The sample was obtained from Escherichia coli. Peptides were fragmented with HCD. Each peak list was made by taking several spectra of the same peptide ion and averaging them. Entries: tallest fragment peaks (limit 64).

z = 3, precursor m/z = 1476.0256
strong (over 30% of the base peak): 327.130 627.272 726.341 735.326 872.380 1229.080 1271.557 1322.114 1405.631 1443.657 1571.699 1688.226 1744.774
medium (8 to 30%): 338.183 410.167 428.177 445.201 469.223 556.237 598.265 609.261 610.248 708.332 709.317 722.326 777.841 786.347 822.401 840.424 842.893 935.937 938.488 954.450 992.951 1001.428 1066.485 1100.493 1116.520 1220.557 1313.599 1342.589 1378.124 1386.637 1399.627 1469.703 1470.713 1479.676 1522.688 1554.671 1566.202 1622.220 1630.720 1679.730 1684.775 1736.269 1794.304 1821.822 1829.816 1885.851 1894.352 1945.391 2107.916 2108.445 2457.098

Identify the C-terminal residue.
It is arginine (R).

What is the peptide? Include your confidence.
VLPDNTQAVIDESSWQWPEVFNWLQTAGNVEHHEMYR
Match probability: 99%
Other candidates: none

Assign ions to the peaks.
int. PDN (327.130), y2 (338.183), y6-17^2 (428.177), y3 (469.223), int. PDNTQ (556.237), y4 (598.265), y10-18^2 (627.272), y12^2 (722.326), y5 (735.326), y13-17^2 (777.841), y13^2 (786.347), b8-17 (822.401), y14^2 (842.893), y6 (872.380), y15^2 (935.937), b9 (938.488), y16^2 (992.951), y7 (1001.428), y17^2 (1066.485), y8 (1100.493), y20-17^2 (1220.557), y20^2 (1229.080), y10 (1271.557), y21-17^2 (1313.599), y21^2 (1322.114), y11 (1342.589), y12 (1443.657), b14 (1469.703), y24^2 (1522.688), y13-17 (1554.671), y25^2 (1566.202), y13 (1571.699), y26-17^2 (1622.220), y26^2 (1630.720), y27-17^2 (1679.730), y14 (1684.775), y27^2 (1688.226), y28-17^2 (1736.269), y28^2 (1744.774), y29^2 (1794.304), y30^2 (1829.816), y20 (2457.098)

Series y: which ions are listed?
y2, y3, y4, y5, y6, y7, y8, y10, y11, y12, y13, y14, y15, y16, y17, y20, y21, y24, y25, y26, y27, y28, y29 and y30.

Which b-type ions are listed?
b9 and b14.

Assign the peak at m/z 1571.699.
m/z 1571.699, ion y13, the last 13 residues (QTAGNVEHHEMYR), charge 1+.

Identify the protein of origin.
Phosphoribosylformylglycinamidine cyclo-ligase (purM, P08178), residues 260 to 296.